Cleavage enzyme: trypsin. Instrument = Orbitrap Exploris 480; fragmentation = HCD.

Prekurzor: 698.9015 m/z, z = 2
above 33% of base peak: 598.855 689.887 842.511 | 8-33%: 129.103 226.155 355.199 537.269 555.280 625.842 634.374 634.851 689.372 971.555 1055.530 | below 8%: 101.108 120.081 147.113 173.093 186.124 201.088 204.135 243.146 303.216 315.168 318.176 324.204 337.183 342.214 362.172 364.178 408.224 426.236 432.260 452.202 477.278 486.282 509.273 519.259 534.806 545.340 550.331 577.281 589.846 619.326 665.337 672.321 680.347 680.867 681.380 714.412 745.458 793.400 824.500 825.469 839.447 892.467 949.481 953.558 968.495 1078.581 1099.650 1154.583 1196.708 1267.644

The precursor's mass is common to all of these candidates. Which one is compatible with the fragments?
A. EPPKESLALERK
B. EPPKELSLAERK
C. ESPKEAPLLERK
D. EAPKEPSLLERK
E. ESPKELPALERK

D
Matched b and y fragment ions: 6 for A, 5 for B, 6 for C, 17 for D and 6 for E.

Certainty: 90%
Peak labels: 101.108 (K immonium), 129.103 (y(1)-H2O), 147.113 (y(1)), 173.093 (a(2)), 201.088 (b(2)), 226.155 (internal PK), 303.216 (y(2)), 355.199 (internal PKE), 408.224 (b(4)-H2O), 426.236 (b(4)), 432.260 (y(3)), 477.278 (y(8)-H2O++), 486.282 (y(8)++), 537.269 (b(5)-H2O), 545.340 (y(4)), 550.331 (y(9)++), 555.280 (b(5)), 589.846 (y(10)-H2O++), 598.855 (y(10)++), 625.842 (b(11)++), 634.374 (y(11)++), 689.887 (parent-H2O++), 745.458 (y(6)), 824.500 (y(7)-H2O), 842.511 (y(7)), 971.555 (y(8)), 1099.650 (y(9)), 1196.708 (y(10))